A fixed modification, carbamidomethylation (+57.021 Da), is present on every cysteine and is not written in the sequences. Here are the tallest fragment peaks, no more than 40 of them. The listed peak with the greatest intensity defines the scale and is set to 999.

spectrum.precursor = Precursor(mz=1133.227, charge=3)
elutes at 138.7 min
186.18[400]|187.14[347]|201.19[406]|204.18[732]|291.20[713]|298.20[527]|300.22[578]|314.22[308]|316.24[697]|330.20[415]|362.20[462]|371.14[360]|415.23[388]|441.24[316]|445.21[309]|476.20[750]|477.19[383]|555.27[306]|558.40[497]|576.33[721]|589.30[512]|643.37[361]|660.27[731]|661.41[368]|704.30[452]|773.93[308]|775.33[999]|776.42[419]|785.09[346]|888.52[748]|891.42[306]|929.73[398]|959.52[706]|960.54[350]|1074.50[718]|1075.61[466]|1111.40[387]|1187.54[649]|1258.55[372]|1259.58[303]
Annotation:
- 204.18: y(2) +GK
- 291.20: y(3) +S
- 362.20: y(4) +A
- 476.20: y(5) +N
- 589.30: y(6) +L
- 660.27: y(7) +A
- 775.33: y(8) +D
- 888.52: y(9) +L
- 959.52: y(10) +A
- 1074.50: y(11) +D
- 1187.54: y(12) +L
- 1258.55: y(13) +A
- 316.24: b(3) +IDS
- 576.33: b(5) +LF
- 201.19: a(2)
- 661.41: y(7) M+1
- 776.42: y(8) M+1
- 960.54: y(10) M+1
- 1075.61: y(11) M+1
- 1259.58: y(13) M+1
Peptide candidates:
1) IDSLFLDEGFGTLDSETLDAALDALDALNASGK	very likely, 90%
Modified residues: none; Molecular formula: C148H233N35O56; Calculated mass: 3396.6460 Da; Backbone bonds with an ion: 14 of 32; Order taken from the database: I1-S3, L4-F5, L6-A20, G32-K33

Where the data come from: Sample organism: Salmonella phage SPN3US. Conditions of this sample: material: cells; medium: M9CA medium with glucose. Peptides were produced with trypsin as the protease. The experiment used Orbitrap Fusion Lumos as its mass spectrometer. Expect fragment mass errors of up to 0.5 m/z.